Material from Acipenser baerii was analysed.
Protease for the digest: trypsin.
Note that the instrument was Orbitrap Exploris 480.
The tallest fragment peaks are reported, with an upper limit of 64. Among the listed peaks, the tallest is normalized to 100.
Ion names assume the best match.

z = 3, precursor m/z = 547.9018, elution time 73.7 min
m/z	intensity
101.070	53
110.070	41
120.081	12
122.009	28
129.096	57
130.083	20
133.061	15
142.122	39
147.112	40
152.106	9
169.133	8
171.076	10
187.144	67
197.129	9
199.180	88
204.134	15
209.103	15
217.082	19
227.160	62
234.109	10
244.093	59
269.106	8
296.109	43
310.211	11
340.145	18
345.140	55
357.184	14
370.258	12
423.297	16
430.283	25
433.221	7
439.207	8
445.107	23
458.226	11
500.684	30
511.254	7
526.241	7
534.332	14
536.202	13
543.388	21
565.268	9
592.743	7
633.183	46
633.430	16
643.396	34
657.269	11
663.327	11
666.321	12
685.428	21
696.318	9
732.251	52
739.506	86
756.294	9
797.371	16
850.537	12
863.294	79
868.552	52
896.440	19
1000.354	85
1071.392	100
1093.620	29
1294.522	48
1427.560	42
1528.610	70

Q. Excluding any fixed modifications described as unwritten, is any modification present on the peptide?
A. Yes. Modification list: methylthio (MMTS) blocking on C12 and methylthio (MMTS) blocking on C13.

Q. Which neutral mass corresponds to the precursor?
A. It is 1640.684 Da, since (m/z − 1.00728) × 3 gives that value.

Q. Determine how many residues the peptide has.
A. Peptide length = 14 residues.

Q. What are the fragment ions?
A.
y1	147.112
y2	296.109
y3	445.107
y5	633.183
y6	732.251
y7	863.294
y8	1000.354
y8(2+)	500.684
y9	1071.392
y9(2+)	536.202
y10(2+)	592.743
y12	1427.560
y13	1528.610
b4	458.226
y11-H2O	1294.522
y13-NH3(2+)	756.294
b2-H2O	197.129
a2	187.144
internal AH	209.103
internal TD	217.082
internal DQ	244.093
internal HM	269.106
internal AHM	340.145
internal TDQ	345.140
immonium Q	101.070
immonium H	110.070

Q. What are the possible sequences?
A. ITDQIAHMVSTC[Methylthio]C[Methylthio]K
Match probability: 99%
Other possibilities: none

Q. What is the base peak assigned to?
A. The peak at m/z 1071.392 belongs to y9, i.e. the last 9 residues (AHMVSTCCK), charge 1+.

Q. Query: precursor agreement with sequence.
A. Theoretical m/z = 547.9024, thus error = -1.1 ppm.

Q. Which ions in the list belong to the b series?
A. b4.

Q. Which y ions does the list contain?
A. y1, y2, y3, y5, y6, y7, y8, y9, y10, y12 and y13.